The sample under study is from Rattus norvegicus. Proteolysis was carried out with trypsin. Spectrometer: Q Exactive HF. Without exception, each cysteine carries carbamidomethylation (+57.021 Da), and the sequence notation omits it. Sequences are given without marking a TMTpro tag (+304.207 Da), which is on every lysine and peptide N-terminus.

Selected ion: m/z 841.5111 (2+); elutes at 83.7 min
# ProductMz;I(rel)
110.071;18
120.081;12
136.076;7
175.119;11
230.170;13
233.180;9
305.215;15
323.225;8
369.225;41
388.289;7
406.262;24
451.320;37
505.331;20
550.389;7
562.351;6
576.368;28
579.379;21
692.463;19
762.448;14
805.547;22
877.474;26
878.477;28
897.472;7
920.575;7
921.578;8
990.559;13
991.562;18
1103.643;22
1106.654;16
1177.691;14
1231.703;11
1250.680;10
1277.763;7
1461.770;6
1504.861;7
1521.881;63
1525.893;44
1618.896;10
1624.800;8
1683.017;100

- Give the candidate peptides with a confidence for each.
  TVAWDLLQK - 99%

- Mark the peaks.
  451.32,y1
576.37,b3
878.48,b5 M+1
877.47,b5
406.26,b1
805.55,y4
1103.64,b7
579.38,y2
505.33,b2
692.46,y3
1106.65,y6
305.22,cleaved tag
1177.69,y7
762.45,b4
990.56,b6
1231.70,b8
921.58,y5 M+1
920.58,y5
562.35,y2-NH3

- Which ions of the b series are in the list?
  b1, b2, b3, b4, b5, b6, b7 and b8.

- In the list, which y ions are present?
  y1, y2, y3, y4, y5, y6 and y7.

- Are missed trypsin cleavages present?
  There are none.